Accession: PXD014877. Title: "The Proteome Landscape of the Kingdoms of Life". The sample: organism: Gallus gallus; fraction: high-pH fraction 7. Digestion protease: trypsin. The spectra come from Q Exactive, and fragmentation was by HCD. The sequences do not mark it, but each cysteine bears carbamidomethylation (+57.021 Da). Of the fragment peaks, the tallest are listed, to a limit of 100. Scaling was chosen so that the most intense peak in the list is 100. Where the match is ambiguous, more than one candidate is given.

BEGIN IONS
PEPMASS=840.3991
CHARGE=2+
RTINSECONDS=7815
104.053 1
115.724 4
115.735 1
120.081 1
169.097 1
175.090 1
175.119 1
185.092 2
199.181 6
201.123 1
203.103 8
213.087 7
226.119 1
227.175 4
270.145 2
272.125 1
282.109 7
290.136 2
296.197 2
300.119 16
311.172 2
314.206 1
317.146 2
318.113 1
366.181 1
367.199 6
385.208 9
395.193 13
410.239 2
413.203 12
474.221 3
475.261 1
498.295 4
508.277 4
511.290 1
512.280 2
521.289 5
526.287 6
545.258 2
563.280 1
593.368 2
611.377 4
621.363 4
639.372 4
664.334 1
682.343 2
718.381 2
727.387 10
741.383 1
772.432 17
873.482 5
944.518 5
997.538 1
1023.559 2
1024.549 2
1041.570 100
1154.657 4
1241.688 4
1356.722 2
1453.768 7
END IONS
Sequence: AFFLQSNPTEAPSSPS
Est. probability: 80%
Observed mass: 1678.784 Da
Fragment matches:
- y2, 203.103
- y5, 474.221
- y6, 545.258
- y3, 290.136
- y2-H2O, 185.092
- y3-H2O, 272.125
- b3, 366.181
- imm F, 120.081